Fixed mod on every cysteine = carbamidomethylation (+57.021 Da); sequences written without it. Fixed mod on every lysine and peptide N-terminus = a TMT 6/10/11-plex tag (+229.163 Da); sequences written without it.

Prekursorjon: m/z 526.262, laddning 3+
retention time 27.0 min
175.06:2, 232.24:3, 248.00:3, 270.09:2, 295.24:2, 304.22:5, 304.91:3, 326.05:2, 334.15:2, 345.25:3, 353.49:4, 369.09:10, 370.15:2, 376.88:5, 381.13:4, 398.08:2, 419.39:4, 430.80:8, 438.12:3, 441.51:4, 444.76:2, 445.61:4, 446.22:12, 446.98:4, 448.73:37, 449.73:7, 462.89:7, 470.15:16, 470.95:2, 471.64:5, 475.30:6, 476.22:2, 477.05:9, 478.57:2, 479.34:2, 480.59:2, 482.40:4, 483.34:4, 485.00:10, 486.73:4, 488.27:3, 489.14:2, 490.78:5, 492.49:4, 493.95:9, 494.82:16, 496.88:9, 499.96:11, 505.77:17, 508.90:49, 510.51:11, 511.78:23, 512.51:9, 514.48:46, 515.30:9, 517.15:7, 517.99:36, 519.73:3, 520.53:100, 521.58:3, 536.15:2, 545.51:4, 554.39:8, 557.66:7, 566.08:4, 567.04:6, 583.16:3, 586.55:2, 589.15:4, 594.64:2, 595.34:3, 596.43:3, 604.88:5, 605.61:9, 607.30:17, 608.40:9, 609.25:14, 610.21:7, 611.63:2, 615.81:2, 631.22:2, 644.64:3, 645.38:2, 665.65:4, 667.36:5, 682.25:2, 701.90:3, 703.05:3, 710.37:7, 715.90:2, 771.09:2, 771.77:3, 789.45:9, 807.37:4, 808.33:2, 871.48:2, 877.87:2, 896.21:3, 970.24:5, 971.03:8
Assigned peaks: 175.06: y(1) +R; 369.09: y(3) +HG; 470.15: y(4) +T; 607.30: y(5) +H; 485.00: y(8)^2 +PTY; 446.22: b(2) +SE; 609.25: b(3) +Y; 807.37: b(5) +PT; 554.39: b(7)^2 +YH; 789.45: b(5)-H2O; 520.53: precursor-H2O^3; 370.15: y(3) isotope; 470.95: y(4) isotope; 610.21: b(3) isotope; 808.33: b(5) isotope
Proposed peptides:
1. SEYPTYHTHGR (very high, 99%)
Modifications: only the fixed ones; Chemical formula: C67[13C]4H102N19[15N]O21; Share of listed intensity explained: 28%; Bond coverage: 7 of 10; Species: Homo sapiens; Observed mass: 1575.764 Da; Peptide ends: one end was not made by the enzyme

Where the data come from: Sample species: Homo sapiens. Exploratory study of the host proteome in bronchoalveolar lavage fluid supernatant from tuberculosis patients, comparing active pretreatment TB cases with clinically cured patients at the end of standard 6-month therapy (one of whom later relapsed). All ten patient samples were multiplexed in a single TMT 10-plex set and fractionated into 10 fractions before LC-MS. The sample: material: bronchoalveolar lavage fluid supernatant; mixed groups: active TB pretreatment and end of treatment in one TMT set; extract: albumin and IgG depleted, C18 StageTip fractionated peptides; fraction: fraction 4. The digest was prepared with trypsin. For these measurements the instrument was Orbitrap Fusion Lumos and fragmentation was done by CID. Expect fragment mass errors of up to 0.5 m/z.